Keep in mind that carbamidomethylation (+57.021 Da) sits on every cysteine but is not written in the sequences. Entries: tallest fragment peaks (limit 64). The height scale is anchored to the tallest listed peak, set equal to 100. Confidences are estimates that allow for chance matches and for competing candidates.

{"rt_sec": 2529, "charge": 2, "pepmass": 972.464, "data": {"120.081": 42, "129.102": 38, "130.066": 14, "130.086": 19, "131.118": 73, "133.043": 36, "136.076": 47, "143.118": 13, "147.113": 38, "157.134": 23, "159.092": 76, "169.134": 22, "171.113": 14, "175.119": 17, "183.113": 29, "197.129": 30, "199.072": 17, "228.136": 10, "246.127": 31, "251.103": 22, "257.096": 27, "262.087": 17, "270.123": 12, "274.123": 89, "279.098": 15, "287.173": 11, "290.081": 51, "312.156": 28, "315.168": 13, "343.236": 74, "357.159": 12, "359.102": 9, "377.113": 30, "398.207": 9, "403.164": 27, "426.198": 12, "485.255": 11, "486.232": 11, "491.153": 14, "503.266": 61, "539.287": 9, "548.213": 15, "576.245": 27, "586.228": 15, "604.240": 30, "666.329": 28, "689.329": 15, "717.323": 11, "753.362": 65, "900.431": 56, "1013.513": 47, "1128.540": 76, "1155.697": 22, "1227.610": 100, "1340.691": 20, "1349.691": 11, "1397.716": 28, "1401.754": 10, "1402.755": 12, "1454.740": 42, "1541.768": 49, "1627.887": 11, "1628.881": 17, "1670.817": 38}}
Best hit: ICESGGIVDLFSYCPVK
Est. probability: 0.99
Modifications: only the fixed ones; Chemical formula: C86H134N20O27S2; Backbone bonds with an ion: 14 of 16; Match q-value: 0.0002
Annotated peaks:
y(1) +K: 147.113
y(3) +PV: 343.236
y(4) +C: 503.266
y(5) +Y: 666.329
y(6) +S: 753.362
y(7) +F: 900.431
y(8) +L: 1013.513
y(9) +D: 1128.540
y(10) +V: 1227.610
y(11) +I: 1340.691
y(12) +G: 1397.716
y(13) +G: 1454.740
y(14) +S: 1541.768
y(15) +E: 1670.817
b(2) +IC: 274.123
b(3) +E: 403.164
b(6) +SGG: 604.240
b(7) +I: 717.323
y(1)-H2O: 129.102
y(1)-NH3: 130.086
y(4)-H2O: 485.255
b(6)-H2O: 586.228
a(2): 246.127
a(6): 576.245
a(7): 689.329
GI-CO internal: 143.118
PV-CO internal: 169.134
GI internal: 171.113
PV internal: 197.129
GGI internal: 228.136
SY internal: 251.103
CE-CO internal: 262.087
CE internal: 290.081
SGGI internal: 315.168
CPV internal: 357.159
CES-H2O internal: 359.102
CES internal: 377.113
immonium F: 120.081
immonium C(cam): 133.043
immonium Y: 136.076

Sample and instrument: Enzymatic digestion was performed using trypsin. The spectra come from Q Exactive HF, and fragmentation was by HCD.